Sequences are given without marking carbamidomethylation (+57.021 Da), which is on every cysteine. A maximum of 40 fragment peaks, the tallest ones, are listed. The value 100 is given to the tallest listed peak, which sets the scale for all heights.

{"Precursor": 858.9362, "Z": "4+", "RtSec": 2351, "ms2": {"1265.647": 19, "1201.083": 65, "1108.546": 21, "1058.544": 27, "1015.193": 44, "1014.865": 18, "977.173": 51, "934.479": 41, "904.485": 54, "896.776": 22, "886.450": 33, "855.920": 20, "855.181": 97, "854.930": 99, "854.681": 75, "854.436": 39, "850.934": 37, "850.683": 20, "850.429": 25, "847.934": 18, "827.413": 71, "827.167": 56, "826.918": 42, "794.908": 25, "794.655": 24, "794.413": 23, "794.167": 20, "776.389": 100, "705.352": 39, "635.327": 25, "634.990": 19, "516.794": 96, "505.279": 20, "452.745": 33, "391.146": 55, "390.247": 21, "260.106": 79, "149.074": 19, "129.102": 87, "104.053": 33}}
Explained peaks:
ion	m/z
y3	390.25
y6	705.35
y7	776.39
y8	904.49
y8(2+)	452.75
y9(2+)	516.79
y17(3+)	634.99
y24(3+)	896.78
y25(3+)	934.48
y26(3+)	977.17
y27(3+)	1014.87
y28(3+)	1058.54
b2	260.11
b3	391.15
b21(2+)	1201.08
b23(3+)	886.45
y1-H2O	129.10
precursor-H2O(4+)	854.44
precursor-NH3(4+)	854.68
imm. M	104.05
y17(3+) isotope	635.33
precursor-NH3(4+) isotope	854.93
precursor-NH3(4+) 2nd isotope	855.18
y27(3+) isotope	1015.19
Match: MQMLKLDKENALDRAEQAEADKKAAEDRSK
Conf.: probable, 90%
Mods: none
Formula: C141H242N44O51S2
Theoretical neutral mass: 3431.7137 Da
Share of listed intensity explained: 73%
Bond coverage: 11 of 29
Protein match: Tropomyosin alpha-1 chain (TPM1, P09493)
Neutral mass: 3431.716 Da

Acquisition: Sample origin: Homo sapiens. The sample: run type: fraction series; material: ureter tissue; clinical group: healthy; extract: whole tissue protein extract, OFFGel isoelectric focusing prefractionation, tryptic digest; method: Q Exactive, 120 min reversed-phase gradient, DDA; fraction: OFFGel fraction 2. Proteins were subjected to digestion with trypsin. Fragmentation: HCD.